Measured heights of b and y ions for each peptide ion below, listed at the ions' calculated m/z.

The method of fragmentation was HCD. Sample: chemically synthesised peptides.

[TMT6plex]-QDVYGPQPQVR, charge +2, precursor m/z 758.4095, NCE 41
[
473.26 1.00 (b2)
175.12 0.52 (y1)
792.41 0.49 (b5)
1043.56 0.49 (y9)
572.32 0.40 (b3)
735.39 0.28 (b4)
358.23 0.24 (b1)
499.30 0.21 (y4)
944.49 0.21 (y8)
781.43 0.20 (y7)
1017.52 0.19 (b7)
1158.59 0.14 (y10)
724.41 0.10 (y6)
274.19 0.06 (y2)
889.46 0.03 (b6)
]

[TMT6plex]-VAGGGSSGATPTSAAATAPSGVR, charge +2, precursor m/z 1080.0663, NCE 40
[
329.24 1.00 (b1)
974.51 0.67 (b10)
1185.62 0.63 (y13)
873.46 0.53 (b9)
400.28 0.47 (b2)
175.12 0.42 (y1)
515.29 0.40 (y5)
802.43 0.36 (b8)
1830.89 0.33 (y22)
586.33 0.25 (y6)
457.30 0.22 (b3)
658.37 0.22 (b6)
1759.86 0.22 (y21)
571.34 0.20 (b5)
514.32 0.19 (b4)
987.52 0.19 (y11)
745.40 0.18 (b7)
829.45 0.16 (y9)
758.42 0.15 (y8)
1286.67 0.15 (y14)
1414.73 0.15 (y16)
900.49 0.14 (y10)
687.38 0.13 (y7)
1501.76 0.11 (y17)
1357.71 0.09 (y15)
331.21 0.08 (y3)
1330.68 0.08 (b14)
1645.81 0.08 (y19)
1259.64 0.07 (b13)
1401.72 0.07 (b15)
1702.84 0.07 (y20)
1088.57 0.06 (y12)
1588.79 0.06 (y18)
1172.61 0.05 (b12)
1472.75 0.05 (b16)
1985.01 0.05 (b22)
274.19 0.03 (y2)
418.24 0.03 (y4)
1573.80 0.02 (b17)
]

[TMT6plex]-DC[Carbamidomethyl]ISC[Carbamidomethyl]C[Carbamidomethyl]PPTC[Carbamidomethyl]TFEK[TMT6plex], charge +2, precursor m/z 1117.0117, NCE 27
[
1208.62 1.00 (y8)
1025.41 0.90 (b6)
376.28 0.51 (y1)
618.31 0.41 (b3)
345.20 0.32 (b1)
865.37 0.32 (b5)
705.34 0.24 (b4)
505.32 0.23 (y2)
1111.57 0.21 (y7)
505.23 0.19 (b2)
753.43 0.19 (y4)
1368.65 0.17 (y9)
604.81 0.16 (y8^2)
1615.71 0.13 (y11)
652.39 0.11 (y3)
913.47 0.10 (y5)
1122.46 0.08 (b7)
1320.56 0.07 (b9)
1528.68 0.07 (y10)
1014.51 0.05 (y6)
]

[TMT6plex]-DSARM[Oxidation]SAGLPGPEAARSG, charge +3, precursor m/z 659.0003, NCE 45
[
841.42 1.00 (y9)
461.25 0.83 (y5)
744.36 0.66 (y8)
345.20 0.56 (b1)
503.27 0.51 (b3)
330.19 0.40 (b4^2)
432.23 0.37 (b2)
687.34 0.34 (y7)
590.29 0.25 (y6)
344.17 0.24 (y7^2)
390.21 0.19 (y4)
421.21 0.18 (y9^2)
163.07 0.16 (y2)
319.17 0.16 (y3)
1082.56 0.16 (y12)
644.83 0.14 (b11^2)
1169.59 0.13 (y13)
1011.52 0.12 (y11)
567.79 0.10 (b9^2)
511.25 0.06 (b8^2)
372.69 0.04 (y8^2)
806.40 0.04 (b5)
954.50 0.04 (y10)
616.32 0.03 (b10^2)
772.39 0.03 (y16^2)
506.26 0.02 (y11^2)
757.88 0.02 (b13^2)
403.71 0.01 (b5^2)
]

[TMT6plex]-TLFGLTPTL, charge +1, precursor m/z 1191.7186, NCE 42
[
331.22 1.00 (b1)
648.39 0.75 (b4)
444.30 0.63 (b2)
591.37 0.45 (b3)
761.48 0.10 (b5)
233.15 0.05 (y2)
330.20 0.05 (y3)
862.52 0.01 (b6)
]

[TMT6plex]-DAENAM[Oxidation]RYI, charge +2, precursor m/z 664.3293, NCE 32
[
345.20 1.00 (b1)
517.25 0.93 (b7^2)
730.36 0.80 (b5)
545.28 0.69 (b3)
659.32 0.51 (b4)
598.78 0.43 (b8^2)
295.17 0.37 (y2)
983.46 0.31 (y8)
416.23 0.27 (b2)
783.38 0.21 (y6)
877.39 0.19 (b6)
451.27 0.17 (y3)
912.42 0.08 (y7)
132.10 0.05 (y1)
]

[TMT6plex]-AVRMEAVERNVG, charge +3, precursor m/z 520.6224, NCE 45
[
301.21 1.00 (b1)
408.73 1.00 (b5^2)
400.28 0.79 (b2)
558.31 0.79 (b8^2)
744.40 0.78 (y7)
444.25 0.71 (b6^2)
493.79 0.67 (b7^2)
278.69 0.57 (b3^2)
445.25 0.57 (y4)
574.29 0.55 (y5)
673.36 0.55 (y6)
873.44 0.36 (y8)
1004.48 0.34 (y9)
175.11 0.22 (y2)
1115.61 0.14 (b8)
816.46 0.12 (b5)
887.50 0.10 (b6)
]

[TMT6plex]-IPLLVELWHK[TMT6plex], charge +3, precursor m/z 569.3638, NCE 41
[
513.33 1.00 (y2)
376.28 0.96 (y1)
666.48 0.91 (b4)
343.25 0.84 (b1)
553.39 0.65 (b3)
257.17 0.57 (y2^2)
894.59 0.48 (b6)
699.41 0.34 (y3)
765.54 0.32 (b5)
812.50 0.10 (y4)
1007.67 0.10 (b7)
350.21 0.08 (y3^2)
440.31 0.07 (b2)
941.54 0.07 (y5)
1040.61 0.03 (y6)
406.75 0.02 (y4^2)
471.27 0.01 (y5^2)
520.81 0.01 (y6^2)
1153.69 0.01 (y7)
]

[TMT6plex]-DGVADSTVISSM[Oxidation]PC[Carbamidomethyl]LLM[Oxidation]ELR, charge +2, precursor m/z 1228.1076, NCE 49
[
687.35 1.00 (b5)
402.22 0.94 (b2)
345.20 0.93 (b1)
501.29 0.63 (b3)
175.12 0.58 (y1)
288.20 0.54 (y2)
875.43 0.40 (b7)
774.38 0.33 (b6)
572.32 0.32 (b4)
974.50 0.23 (b8)
417.25 0.10 (y3)
1087.58 0.06 (b9)
1174.62 0.02 (b10)
1261.65 0.02 (b11)
]

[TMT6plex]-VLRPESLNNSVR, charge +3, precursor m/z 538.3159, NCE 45
[
175.12 1.00 (y1)
329.24 0.58 (b1)
569.84 0.42 (b8^2)
1015.52 0.41 (y9)
626.86 0.37 (b9^2)
789.42 0.27 (y7)
589.31 0.22 (y5)
442.32 0.21 (b2)
412.76 0.15 (b5^2)
475.26 0.14 (y4)
512.82 0.13 (b7^2)
702.39 0.13 (y6)
456.28 0.12 (b6^2)
274.19 0.10 (y2)
918.46 0.10 (y8)
299.72 0.08 (b3^2)
361.22 0.07 (y3)
670.38 0.07 (b10^2)
586.31 0.05 (y10^2)
]